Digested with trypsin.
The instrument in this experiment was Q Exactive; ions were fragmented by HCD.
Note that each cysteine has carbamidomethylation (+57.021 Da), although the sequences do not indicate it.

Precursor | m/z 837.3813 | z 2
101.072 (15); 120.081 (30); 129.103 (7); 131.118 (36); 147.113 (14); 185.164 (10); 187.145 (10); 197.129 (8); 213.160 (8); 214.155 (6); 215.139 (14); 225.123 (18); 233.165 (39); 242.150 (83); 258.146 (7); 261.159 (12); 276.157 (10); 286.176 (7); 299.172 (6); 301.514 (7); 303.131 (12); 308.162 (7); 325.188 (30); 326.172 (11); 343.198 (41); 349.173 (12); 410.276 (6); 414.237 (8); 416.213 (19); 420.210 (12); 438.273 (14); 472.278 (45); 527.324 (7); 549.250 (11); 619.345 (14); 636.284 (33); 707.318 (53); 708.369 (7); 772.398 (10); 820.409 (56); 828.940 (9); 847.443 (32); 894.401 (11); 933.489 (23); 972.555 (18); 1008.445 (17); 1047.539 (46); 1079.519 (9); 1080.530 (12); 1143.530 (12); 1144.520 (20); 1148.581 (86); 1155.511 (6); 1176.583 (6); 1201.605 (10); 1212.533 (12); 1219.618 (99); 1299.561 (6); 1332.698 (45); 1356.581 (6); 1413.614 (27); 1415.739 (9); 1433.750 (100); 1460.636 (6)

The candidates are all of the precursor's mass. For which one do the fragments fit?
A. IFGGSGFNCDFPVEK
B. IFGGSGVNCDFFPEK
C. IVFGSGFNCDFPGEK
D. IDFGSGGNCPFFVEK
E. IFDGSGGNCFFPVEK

Choose A, IFGGSGFNCDFPVEK.

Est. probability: 99%
Peak labels: 147.113 y1+; 276.157 y2+; 472.278 y4+; 619.345 y5+; 894.401 y7+; 1008.445 y8+; 1155.511 y9+; 1212.533 y10+; 1356.581 y12+; 1413.614 y13+; 707.318 y13++; 261.159 b2+; 1299.561 b12+; 129.103 y1-H2O+; 258.146 y2-H2O+; 233.165 a2+; 308.162 internal PVE-H2O; 326.172 internal PVE; 120.081 immonium F